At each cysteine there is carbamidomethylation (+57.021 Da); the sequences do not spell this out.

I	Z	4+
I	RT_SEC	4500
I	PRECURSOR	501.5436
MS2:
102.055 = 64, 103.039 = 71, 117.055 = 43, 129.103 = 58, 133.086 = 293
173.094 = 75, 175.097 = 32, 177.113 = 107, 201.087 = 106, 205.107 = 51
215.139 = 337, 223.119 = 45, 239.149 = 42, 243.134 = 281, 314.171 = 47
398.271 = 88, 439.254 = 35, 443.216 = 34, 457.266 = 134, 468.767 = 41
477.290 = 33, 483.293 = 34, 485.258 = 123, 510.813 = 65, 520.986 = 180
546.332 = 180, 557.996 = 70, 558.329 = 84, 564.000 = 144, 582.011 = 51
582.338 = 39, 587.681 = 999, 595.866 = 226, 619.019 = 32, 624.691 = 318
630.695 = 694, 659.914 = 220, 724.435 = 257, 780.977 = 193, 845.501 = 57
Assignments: 102.055 imm(E) | 173.094 internal EA-CO | 201.087 internal EA | 215.139 a2 | 243.134 b2 | 314.171 b3 | 443.216 b4 | 483.293 y12+++ | 510.813 y8++ | 520.986 y13+++ | 546.332 y9++ | 564.000 y14+++ | 587.681 y15+++ | 595.866 y10++ | 630.695 y16+++ | 659.914 y11++ | 724.435 y12++ | 780.977 y13++ | 845.501 y14++
Suggested sequence: IEAELEKVAHQLQALRR-[Amidated]
Confidence in the match: 0.99
Modified residues: amidation on the C-terminus
Elemental formula: C87H151N29O25
Intensity explained: 70%
Protein's organism: Homo sapiens
Precursor neutral mass: 2002.145 Da

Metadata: Sample source (organism): Homo sapiens. Conditions of this sample: genotype: wild type. Note that the peptides were measured with no protease digestion. Spectrometer: Orbitrap Exploris 480.